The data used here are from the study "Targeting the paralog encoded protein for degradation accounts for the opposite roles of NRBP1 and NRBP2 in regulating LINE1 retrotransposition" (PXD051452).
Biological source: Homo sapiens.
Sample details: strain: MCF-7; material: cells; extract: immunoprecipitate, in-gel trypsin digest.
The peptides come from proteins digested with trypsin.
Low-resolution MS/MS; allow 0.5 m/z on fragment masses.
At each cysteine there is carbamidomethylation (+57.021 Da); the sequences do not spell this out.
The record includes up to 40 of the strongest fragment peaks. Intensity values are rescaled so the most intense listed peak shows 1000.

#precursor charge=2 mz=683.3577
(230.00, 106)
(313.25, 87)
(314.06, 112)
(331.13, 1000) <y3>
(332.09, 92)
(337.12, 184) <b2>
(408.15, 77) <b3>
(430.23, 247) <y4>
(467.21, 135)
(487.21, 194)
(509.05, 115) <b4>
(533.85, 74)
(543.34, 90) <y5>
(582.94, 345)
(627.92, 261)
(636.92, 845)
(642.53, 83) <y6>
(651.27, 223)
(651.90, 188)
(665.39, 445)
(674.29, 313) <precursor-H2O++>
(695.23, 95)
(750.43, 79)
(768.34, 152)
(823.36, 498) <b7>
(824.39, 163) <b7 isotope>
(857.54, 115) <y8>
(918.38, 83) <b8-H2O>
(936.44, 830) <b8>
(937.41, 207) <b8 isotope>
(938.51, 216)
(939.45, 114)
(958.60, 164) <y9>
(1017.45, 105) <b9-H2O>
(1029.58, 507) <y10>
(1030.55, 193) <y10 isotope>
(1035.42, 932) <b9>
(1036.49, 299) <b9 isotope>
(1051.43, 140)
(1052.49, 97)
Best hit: [Acetyl]-YMATSQVLVPSK, probability 90%
Theoretical neutral mass: 1364.7010 Da
Matched intensity: 61%
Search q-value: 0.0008
Measured neutral mass: 1364.701 Da
Order not fixed by the main ion series: Y1-M2, S5-Q6, P10-K12